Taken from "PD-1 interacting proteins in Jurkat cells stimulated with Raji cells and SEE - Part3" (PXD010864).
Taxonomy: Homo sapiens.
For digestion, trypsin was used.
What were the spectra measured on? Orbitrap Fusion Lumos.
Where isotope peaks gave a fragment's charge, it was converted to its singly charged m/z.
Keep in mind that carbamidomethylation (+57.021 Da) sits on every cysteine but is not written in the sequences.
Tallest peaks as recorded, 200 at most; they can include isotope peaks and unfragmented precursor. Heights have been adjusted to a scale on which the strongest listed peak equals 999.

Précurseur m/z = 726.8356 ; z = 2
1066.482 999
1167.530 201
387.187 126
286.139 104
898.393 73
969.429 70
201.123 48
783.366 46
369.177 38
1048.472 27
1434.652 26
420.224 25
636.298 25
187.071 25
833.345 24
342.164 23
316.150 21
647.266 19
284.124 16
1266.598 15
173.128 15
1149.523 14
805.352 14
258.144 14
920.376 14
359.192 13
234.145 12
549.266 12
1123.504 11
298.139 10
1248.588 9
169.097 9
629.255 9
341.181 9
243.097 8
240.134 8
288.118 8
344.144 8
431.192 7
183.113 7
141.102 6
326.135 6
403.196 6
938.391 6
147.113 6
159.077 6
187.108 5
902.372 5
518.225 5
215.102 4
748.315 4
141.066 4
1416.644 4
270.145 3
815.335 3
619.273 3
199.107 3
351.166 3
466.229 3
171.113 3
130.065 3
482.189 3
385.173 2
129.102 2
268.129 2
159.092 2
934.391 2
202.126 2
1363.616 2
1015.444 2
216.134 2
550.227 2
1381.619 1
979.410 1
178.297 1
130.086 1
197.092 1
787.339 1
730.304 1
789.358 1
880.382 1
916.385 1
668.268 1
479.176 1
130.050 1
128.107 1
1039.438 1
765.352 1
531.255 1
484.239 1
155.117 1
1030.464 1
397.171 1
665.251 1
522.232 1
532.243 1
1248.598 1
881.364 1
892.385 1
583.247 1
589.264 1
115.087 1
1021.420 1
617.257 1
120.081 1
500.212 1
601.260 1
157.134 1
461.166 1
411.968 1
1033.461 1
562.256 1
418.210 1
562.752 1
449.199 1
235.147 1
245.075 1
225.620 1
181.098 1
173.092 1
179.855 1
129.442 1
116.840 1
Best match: ADVTLTGAGNPVGDK + a calcium ion in place of two protons (+37.947 Da) (site open)
P(correct): 0.35
Close rivals: ADVLTTGAGNPVGDK with a calcium ion in place of two protons (+37.947 Da) (unlocalised) (prob. 0.05)
Two adjacent residues could be the other way round.
Observed mass: 1451.657 Da
Identified fragments, taking the likeliest candidate:
m/z 129.102: y1-H2O+
m/z 130.086: y1-NH3+
m/z 147.113: y1+
m/z 159.077: a2+
m/z 173.128: VT-CO internal
m/z 183.113: VT-H2O internal
m/z 187.071: b2+
m/z 187.108: DV-CO internal
m/z 201.123: VT internal
m/z 202.126: VT internal iso1
m/z 215.102: DV internal
m/z 258.144: a3+
m/z 268.129: b3-H2O+
m/z 286.139: b3+
m/z 298.139: DVT-H2O internal
m/z 316.150: DVT internal
m/z 359.192: a4+
m/z 369.177: b4-H2O+
m/z 387.187: b4+
m/z 1048.472: y11-H2O+
m/z 1066.482: y11+
m/z 1149.523: y12-H2O+
m/z 1167.530: y12+
m/z 1248.588: y13-H2O+
m/z 1266.598: y13+
m/z 1363.616: y14-H2O+
m/z 1381.619: y14+